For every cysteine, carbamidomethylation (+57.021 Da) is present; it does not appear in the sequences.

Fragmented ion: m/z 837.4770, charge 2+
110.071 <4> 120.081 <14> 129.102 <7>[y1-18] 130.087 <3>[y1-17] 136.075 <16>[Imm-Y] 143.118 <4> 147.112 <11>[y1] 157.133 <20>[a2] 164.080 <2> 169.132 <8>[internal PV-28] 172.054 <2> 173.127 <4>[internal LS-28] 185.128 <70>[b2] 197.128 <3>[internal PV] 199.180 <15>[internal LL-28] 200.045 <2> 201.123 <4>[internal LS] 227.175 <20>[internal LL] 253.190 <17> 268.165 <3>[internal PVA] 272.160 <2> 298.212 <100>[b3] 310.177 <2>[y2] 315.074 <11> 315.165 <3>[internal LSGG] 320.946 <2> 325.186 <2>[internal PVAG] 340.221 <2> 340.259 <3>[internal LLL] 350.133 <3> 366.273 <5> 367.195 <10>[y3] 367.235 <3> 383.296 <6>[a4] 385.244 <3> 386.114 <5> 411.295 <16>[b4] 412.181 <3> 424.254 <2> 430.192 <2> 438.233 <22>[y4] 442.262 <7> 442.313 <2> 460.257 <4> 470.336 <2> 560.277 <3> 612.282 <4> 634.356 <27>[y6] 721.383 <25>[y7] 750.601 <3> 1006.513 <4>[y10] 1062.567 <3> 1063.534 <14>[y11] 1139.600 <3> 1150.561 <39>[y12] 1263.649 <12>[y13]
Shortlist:
1. ALLLLSGGIDSPVAGYK (99%)
Mods: none | Monoisotopic mass: 1672.9400 Da | Backbone bonds with an ion: 12 of 16 | Observed mass: 1672.939 Da

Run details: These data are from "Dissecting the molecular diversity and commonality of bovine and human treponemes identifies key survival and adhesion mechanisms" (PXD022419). Conditions of this sample: material: cell pellet. Protease for the digest: trypsin. Measured on Q Exactive.